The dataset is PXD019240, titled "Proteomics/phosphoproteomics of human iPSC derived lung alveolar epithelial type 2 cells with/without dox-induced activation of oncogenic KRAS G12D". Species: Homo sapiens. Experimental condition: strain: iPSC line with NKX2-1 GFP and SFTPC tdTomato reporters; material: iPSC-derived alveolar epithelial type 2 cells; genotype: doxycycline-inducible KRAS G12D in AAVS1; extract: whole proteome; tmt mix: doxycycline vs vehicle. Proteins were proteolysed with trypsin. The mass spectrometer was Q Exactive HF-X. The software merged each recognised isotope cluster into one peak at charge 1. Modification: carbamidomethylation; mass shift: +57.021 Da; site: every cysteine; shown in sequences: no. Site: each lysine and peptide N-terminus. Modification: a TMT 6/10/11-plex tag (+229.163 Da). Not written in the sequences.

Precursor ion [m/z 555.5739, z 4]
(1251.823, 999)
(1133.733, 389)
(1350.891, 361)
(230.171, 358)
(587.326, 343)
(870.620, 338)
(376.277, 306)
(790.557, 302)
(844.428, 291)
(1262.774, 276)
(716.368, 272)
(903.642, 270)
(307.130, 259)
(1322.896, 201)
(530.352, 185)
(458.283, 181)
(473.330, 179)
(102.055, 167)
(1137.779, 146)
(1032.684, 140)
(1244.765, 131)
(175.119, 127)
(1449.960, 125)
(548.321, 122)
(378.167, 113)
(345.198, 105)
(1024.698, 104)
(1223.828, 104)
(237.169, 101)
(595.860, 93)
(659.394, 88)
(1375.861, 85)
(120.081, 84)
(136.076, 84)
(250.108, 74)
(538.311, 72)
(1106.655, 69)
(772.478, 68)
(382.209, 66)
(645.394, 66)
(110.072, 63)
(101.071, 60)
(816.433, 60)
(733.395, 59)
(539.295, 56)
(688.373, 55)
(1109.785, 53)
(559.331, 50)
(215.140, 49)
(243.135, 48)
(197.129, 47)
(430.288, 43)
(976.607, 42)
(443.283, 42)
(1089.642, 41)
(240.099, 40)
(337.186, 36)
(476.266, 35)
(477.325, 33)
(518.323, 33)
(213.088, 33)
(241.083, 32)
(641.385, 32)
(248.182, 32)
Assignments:
m/z 376.277: y1+
m/z 790.557: y3+
m/z 903.642: y4+
m/z 1032.684: y5+
m/z 1133.733: y6+
m/z 1262.774: y7+
m/z 1375.861: y8+
m/z 345.198: b1+
m/z 458.283: b2+
m/z 587.326: b3+
m/z 716.368: b4+
m/z 844.428: b5+
m/z 1244.765: y7-H2O+
m/z 430.288: a2+
m/z 559.331: a3+
m/z 688.373: a4+
m/z 816.433: a5+
m/z 101.071: immonium Q
m/z 102.055: immonium E
m/z 230.171: whole tag
Proposed peptides: {"DLEEQIETELGKK": 0.99}
Cleavages seen: 11 of 12 | Protein: Coiled-coil domain-containing protein 22 (CCDC22, O60826) | Protein positions: 586-598 | Neutral mass: 2218.266 Da | Stretches of unproven order: G11-K12